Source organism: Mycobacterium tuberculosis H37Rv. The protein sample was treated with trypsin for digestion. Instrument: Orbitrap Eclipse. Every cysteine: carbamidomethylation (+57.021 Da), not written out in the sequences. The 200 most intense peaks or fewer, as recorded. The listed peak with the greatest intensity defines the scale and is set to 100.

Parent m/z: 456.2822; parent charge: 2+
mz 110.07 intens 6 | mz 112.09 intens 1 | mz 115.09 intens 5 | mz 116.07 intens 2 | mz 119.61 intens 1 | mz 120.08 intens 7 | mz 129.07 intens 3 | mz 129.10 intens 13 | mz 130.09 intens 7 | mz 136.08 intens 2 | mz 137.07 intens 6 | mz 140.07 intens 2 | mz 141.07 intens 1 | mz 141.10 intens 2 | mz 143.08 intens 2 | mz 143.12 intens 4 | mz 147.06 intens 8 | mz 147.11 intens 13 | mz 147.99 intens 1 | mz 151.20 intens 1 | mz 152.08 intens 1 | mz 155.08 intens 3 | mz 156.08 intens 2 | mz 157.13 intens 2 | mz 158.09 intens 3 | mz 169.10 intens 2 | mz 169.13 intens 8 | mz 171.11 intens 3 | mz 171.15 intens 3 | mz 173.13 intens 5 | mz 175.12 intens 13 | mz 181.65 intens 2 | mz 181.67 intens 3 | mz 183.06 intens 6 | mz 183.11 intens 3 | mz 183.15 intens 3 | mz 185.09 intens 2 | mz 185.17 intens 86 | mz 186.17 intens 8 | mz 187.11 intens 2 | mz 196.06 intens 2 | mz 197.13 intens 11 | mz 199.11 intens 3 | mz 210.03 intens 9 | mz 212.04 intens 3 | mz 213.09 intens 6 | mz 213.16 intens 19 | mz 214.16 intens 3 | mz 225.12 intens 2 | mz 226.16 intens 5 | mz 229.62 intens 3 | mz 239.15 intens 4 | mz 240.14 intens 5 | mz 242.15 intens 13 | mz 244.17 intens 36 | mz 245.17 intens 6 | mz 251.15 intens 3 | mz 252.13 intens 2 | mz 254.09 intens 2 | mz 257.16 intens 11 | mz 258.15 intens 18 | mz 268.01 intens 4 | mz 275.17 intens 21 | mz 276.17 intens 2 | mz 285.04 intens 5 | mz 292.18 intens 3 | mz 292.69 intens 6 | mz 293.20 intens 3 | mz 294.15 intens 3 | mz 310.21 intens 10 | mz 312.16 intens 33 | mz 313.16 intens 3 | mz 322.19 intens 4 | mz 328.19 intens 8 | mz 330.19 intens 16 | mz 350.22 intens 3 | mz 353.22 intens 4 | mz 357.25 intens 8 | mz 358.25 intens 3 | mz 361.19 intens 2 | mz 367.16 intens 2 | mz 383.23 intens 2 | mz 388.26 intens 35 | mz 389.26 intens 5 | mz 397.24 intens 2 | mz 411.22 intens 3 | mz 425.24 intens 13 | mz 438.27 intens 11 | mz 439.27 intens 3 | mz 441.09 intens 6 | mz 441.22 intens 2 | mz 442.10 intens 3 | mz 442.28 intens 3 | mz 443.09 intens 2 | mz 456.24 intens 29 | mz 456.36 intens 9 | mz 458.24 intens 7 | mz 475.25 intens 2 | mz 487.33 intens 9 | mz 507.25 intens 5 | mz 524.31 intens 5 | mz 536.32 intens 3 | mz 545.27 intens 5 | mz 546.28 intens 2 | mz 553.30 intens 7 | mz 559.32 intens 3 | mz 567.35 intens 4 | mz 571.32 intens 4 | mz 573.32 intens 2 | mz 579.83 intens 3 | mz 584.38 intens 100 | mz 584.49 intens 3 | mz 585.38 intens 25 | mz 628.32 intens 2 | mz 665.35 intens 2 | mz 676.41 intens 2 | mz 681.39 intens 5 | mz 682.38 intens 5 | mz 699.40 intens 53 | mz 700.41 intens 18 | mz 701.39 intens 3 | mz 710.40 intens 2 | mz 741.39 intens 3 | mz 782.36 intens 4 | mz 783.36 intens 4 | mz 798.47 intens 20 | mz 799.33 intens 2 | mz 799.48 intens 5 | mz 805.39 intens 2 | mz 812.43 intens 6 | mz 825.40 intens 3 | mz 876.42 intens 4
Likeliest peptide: IVDPVLQK
Match probability: 99%
Mods: none
Error: +1.2 ppm
Intensity explained: 64%
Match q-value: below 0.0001
Organism: Mycobacterium tuberculosis
Measured neutral mass: 910.550 Da
Fragment matches:
147.11: y1
275.17: y2
388.26: y3
487.33: y4
244.17: y4++
584.38: y5
292.69: y5++
699.40: y6
798.47: y7
213.16: b2
328.19: b3
425.24: b4
524.31: b5
129.10: y1-H2O
130.09: y1-NH3
257.16: y2-H2O
258.15: y2-NH3
567.35: y5-NH3
681.39: y6-H2O
682.38: y6-NH3
185.17: a2
397.24: a4
169.13: internal-PV-CO
185.09: internal-DP-CO
197.13: internal-PV
213.09: internal-DP
242.15: internal-LQ
310.21: internal-PVL
312.16: internal-VDP
411.22: internal-VDPV
438.27: internal-PVLQ
186.17: a2 isotope
293.20: y5++ isotope
313.16: internal-VDP isotope
389.26: y3 isotope
439.27: internal-PVLQ isotope
585.38: y5 isotope
700.41: y6 isotope
799.48: y7 isotope